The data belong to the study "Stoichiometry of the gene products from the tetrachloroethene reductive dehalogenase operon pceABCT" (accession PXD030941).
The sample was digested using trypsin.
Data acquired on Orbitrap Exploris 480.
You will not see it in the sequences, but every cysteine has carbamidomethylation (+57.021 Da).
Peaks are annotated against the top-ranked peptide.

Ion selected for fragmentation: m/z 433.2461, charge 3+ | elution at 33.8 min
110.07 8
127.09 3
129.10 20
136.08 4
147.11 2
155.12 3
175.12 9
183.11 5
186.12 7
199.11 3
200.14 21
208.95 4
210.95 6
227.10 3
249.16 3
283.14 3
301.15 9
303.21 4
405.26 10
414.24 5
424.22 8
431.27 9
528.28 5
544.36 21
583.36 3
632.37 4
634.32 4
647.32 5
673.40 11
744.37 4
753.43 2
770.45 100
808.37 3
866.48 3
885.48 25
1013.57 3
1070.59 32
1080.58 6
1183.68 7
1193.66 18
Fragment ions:
y1: 175.12
y2: 303.21
y3: 431.27
y4: 544.36
y5: 673.40
y6: 770.45
y7: 885.48
y8: 1013.57
y9: 1070.59
y10: 1183.68
b5: 528.28
y6-NH3: 753.43
a2: 200.14
internal GK: 186.12
internal PE-CO: 199.11
internal PE: 227.10
internal GKD: 301.15
internal LGKD: 414.24
Assignment: NLGKDPEIQKR
How sure: confident, 99%
Competing matches: none close
Molecular formula: C55H96N18O18 | Theoretical neutral mass: 1296.7150 Da | Mass error: +1.1 ppm | Explained intensity: 68% | Backbone bonds with an ion: 10 of 10 | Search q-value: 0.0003 | Observed mass: 1296.716 Da